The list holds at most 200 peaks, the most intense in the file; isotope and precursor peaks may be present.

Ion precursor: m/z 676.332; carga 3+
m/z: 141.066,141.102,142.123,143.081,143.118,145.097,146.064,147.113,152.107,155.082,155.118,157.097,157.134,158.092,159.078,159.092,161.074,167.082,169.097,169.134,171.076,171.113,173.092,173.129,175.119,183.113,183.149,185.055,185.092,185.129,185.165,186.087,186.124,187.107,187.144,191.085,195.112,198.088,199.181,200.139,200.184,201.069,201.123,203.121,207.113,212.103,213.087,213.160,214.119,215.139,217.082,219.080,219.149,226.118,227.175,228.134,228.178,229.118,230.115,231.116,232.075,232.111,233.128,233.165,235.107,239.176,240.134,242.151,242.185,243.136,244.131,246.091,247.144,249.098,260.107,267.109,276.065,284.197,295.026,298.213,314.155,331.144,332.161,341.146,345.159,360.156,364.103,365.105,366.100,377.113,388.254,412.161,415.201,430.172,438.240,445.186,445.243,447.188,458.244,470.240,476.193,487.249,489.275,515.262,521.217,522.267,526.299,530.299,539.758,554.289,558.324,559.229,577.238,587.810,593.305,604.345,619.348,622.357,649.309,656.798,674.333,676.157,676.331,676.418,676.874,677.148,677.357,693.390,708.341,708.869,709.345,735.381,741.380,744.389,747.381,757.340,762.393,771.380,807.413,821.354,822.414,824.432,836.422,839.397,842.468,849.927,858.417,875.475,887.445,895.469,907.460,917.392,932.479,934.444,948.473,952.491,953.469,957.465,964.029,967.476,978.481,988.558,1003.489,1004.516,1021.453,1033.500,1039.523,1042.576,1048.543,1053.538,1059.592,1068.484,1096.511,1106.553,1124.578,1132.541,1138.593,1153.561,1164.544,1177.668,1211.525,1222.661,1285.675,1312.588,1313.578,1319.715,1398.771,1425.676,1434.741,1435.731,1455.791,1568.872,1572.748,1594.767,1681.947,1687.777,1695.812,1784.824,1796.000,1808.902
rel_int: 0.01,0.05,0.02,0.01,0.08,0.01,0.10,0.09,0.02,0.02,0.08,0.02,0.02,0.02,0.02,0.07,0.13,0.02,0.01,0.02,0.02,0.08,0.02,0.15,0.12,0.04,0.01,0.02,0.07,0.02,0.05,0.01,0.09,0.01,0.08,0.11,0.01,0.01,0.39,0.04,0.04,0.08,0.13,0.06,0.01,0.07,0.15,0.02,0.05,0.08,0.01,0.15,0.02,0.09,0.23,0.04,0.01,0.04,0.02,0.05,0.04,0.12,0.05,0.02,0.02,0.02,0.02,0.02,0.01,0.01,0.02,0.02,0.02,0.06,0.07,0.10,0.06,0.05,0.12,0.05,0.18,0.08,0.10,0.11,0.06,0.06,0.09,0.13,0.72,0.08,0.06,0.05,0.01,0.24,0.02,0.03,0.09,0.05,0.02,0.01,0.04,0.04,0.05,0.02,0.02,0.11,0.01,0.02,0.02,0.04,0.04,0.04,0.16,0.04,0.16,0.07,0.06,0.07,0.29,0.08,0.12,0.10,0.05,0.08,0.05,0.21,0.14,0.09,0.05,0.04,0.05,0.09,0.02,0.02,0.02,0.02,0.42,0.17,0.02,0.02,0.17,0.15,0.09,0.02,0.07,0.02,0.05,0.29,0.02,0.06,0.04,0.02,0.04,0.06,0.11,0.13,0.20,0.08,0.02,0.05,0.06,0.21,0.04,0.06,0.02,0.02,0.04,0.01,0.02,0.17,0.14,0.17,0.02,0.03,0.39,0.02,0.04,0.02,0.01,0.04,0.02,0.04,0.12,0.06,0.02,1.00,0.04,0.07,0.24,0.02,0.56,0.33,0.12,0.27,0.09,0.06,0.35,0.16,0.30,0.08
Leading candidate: MSLTC(+57.02)DPYALIIC(+57.02)EGRK [99%]
Modified residues: carbamidomethylation on C5 and carbamidomethylation on C13
Neutral mass: 2025.974 Da
Assigned peaks:
- y1, 147.113
- a2, 191.085
- b2-18, 201.069
- b2, 219.080
- internal ALI, 298.213
- b3-18, 314.155
- b3, 332.161
- internal TC(+57.02)D, 377.113
- b4-18, 415.201
- y7^2, 438.240
- internal PYAL, 445.243
- internal DPYA, 447.188
- y4, 489.275
- y9^2, 530.299
- internal PYALI, 558.324
- y5, 649.309
- parent^3, 676.331
- y12-18^2, 708.869
- y6-18, 744.389
- y6, 762.393
- y7, 875.475
- y16^2, 948.473
- y8, 988.558
- y9-17, 1042.576
- y9, 1059.592
- y10, 1222.661
- y11, 1319.715
- y12, 1434.741
- y13, 1594.767
- y14, 1695.812
- y15, 1808.902

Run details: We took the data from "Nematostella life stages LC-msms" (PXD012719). The sample under study is from Nematostella vectensis. Proteins were proteolysed with trypsin. Spectra from Q Exactive. Multiply charged fragments may be listed at their singly charged m/z, since the data were charge-deconvoluted.